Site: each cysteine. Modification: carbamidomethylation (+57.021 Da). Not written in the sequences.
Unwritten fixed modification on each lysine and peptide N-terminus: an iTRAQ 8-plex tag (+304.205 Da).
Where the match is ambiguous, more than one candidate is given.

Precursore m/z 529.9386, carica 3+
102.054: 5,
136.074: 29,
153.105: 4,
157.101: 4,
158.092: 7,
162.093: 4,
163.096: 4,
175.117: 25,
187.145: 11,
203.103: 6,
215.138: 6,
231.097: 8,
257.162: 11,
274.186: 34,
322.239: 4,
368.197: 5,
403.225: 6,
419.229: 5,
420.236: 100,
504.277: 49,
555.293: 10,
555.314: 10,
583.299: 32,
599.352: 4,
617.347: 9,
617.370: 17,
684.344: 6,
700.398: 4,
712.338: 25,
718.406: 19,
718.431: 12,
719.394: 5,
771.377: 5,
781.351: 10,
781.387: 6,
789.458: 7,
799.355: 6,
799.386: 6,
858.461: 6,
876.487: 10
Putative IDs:
1) DYESATLTEVR (confidence 0.99)
PTMs: only the fixed ones | Calculated mass: 1586.8095 Da | Matched intensity: 83% | Cleavages seen: 10 of 10 | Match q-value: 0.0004 | Source protein: Actinin alpha 2 (ACTN2, A0ABI7XGL5) | Position in protein: 428-438 | Protein's organism: Felis catus | Order not fixed by the main ion series: none
Peak identities:
y(1)	175.117
y(2)	274.186
y(3)	403.225
y(4)	504.277
y(5)	617.370
y(6)	718.406
y(7)	789.458
y(8)	876.487
b(1)	420.236
b(2)	583.299
b(3)	712.338
b(4)	799.386
y(1)-NH3	158.092
y(2)-NH3	257.162
y(5)-H2O	599.352
y(6)-H2O	700.398
y(8)-H2O	858.461
a(2)	555.314
a(3)	684.344
a(4)	771.377
internal TL-CO	187.145
internal TE-CO	203.103
internal TL	215.138
internal TE	231.097
immonium E	102.054
immonium Y	136.074

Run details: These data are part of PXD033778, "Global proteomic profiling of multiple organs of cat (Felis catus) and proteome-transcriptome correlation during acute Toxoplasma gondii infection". The biological source of the sample is Felis catus. Sample conditions: time: 7 days post-infection. Protease for the digest: trypsin. Instrument: TripleTOF 5600.